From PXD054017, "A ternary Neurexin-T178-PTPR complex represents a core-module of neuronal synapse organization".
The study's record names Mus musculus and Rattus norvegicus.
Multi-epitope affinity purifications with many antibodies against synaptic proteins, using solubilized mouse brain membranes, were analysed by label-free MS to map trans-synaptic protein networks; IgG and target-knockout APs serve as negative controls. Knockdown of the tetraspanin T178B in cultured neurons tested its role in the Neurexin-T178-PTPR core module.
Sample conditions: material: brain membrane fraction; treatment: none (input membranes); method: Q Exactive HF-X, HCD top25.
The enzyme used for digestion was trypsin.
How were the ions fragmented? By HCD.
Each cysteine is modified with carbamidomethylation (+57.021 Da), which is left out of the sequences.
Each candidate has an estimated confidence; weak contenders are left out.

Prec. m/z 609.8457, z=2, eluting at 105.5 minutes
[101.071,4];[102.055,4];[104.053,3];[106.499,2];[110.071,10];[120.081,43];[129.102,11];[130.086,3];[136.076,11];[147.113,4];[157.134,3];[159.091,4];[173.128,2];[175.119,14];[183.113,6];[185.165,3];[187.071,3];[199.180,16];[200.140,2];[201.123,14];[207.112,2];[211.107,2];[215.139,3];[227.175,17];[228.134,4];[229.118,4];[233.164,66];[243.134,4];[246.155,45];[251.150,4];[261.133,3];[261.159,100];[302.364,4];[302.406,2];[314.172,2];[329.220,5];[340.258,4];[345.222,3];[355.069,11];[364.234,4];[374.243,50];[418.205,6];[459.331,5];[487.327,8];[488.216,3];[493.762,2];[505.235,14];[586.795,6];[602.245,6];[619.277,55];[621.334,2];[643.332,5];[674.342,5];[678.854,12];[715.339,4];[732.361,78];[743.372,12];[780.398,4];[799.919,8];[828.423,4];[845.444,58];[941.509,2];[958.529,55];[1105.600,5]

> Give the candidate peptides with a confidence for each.
LFLLINSGDAR
Estimated confidence: 99%
Other candidates: none

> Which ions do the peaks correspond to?
120.081 -> immonium F; 175.119 -> y1+; 187.071 -> int. DA; 199.180 -> int. LL-CO; 200.140 -> int. IN-CO; 227.175 -> int. LL; 228.134 -> int. IN; 233.164 -> a2+; 246.155 -> y2+; 261.159 -> b2+; 340.258 -> int. LLI; 374.243 -> b3+; 418.205 -> y4+; 459.331 -> a4+; 487.327 -> b4+; 505.235 -> y5+; 602.245 -> y6-NH3+; 619.277 -> y6+; 715.339 -> y7-NH3+; 732.361 -> y7+; 828.423 -> y8-NH3+; 845.444 -> y8+; 941.509 -> y9-NH3+; 958.529 -> y9+; 1105.600 -> y10+

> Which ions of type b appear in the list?
b2, b3 and b4.

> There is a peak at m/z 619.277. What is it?
m/z 619.277 is due to y6+, that is, the last 6 residues (NSGDAR), charge 1+.